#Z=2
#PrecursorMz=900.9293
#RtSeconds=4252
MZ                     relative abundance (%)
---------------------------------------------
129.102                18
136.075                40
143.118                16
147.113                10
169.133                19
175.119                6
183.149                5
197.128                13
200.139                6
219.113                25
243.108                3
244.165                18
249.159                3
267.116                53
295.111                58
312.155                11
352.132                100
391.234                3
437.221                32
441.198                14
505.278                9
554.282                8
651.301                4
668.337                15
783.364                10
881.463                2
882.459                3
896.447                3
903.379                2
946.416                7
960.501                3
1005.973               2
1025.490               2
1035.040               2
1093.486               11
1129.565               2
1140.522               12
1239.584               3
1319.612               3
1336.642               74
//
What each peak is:
- y1-H2O, 129.102
- imm Y, 136.075
- y1, 147.113
- PV-CO internal, 169.133
- PV internal, 197.128
- y2, 244.165
- a2, 267.116
- b2, 295.111
- PVD internal, 312.155
- b3, 352.132
- y3, 391.234
- PVDE internal, 441.198
- y4, 505.278
- PVDEI internal, 554.282
- y5, 668.337
- y6, 783.364
- y7, 896.447
- y8, 1025.490
- y9, 1140.522
- y10, 1239.584
- y11-NH3, 1319.612
- y11, 1336.642
Match: YMGIPVDEIDYNFPK, near certain, 99%
PTMs: none | Monoisotopic mass: 1799.8440 Da | Precursor mass error: +0.0 ppm | Share of listed intensity explained: 79% | Cleavages seen: 13 of 14 | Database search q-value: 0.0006 | Observed mass: 1799.844 Da | Residues the ladder does not order: Y1-M2

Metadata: The peptides come from proteins digested with trypsin. Which instrument? Q Exactive HF.